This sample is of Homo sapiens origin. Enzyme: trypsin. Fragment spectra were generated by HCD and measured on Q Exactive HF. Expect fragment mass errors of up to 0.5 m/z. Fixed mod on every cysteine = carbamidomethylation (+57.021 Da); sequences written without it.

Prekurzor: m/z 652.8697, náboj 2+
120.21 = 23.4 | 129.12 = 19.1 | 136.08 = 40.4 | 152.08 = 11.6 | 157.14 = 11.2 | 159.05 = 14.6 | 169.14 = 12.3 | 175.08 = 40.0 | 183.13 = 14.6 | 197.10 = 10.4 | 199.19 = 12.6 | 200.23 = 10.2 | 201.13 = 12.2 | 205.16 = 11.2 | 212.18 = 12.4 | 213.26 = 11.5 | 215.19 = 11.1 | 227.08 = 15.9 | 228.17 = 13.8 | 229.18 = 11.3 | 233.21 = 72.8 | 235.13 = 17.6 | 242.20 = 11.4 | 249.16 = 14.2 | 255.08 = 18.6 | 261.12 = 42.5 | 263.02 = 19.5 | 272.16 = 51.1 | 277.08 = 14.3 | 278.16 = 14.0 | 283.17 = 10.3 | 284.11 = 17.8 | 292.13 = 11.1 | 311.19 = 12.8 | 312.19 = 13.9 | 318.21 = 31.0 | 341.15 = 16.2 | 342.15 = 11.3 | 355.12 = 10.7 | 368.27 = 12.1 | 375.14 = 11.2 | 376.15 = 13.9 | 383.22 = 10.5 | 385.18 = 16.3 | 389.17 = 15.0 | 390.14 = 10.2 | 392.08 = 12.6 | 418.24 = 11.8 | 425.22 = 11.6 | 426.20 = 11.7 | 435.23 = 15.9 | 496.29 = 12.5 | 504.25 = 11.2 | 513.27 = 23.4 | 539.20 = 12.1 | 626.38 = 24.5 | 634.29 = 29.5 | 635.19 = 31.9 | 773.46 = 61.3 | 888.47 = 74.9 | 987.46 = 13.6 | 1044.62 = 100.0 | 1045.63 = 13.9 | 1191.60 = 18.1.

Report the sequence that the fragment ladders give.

The precursor m/z of 652.8697 at charge 2+ translates to a neutral mass of 1303.725 Da.

y ions: C-terminus first, starting mass water plus a proton (19.018):
y1 175.08: +156.06 = R
y2 272.16: +97.08 = P
y3 385.18: +113.02 = L/I
y4 513.27: +128.09 = K/Q
y5 626.38: +113.11 = L/I
y6 773.46: +147.08 = F
y7 888.47: +115.01 = D
y8 987.46: +98.99 = V
y9 1044.62: +57.16 = G
y10 1191.60: +146.98 = F
Gap between the last y ion and the whole peptide (MH+): 113.13 = L/I

b ions: N-terminus first, starting mass one proton (1.007):
b2 261.12: +260.11 = a gap that fits E + M, or F + L/I, or L/I + M(+15.99), or P + Y (order open)
b3 318.21: +57.09 = G

Matched to LFGVDFLQLPR, 1303.729 Da calc. These steps cannot tell L from I or K from Q.

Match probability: 0.99
Annotation: 1044.62 y9, 888.47 y7, 233.21 a2, 773.46 y6, 272.16 y2, 261.12 b2, 175.08 y1, 318.21 b3, 626.38 y5, 513.27 y4, 255.08 y2-NH3, 1191.60 y10, 385.18 y3, 389.17 a4, 1045.63 y9 isotope, 987.46 y8, 496.29 y4-NH3, 157.14 y1-H2O, 504.25 a5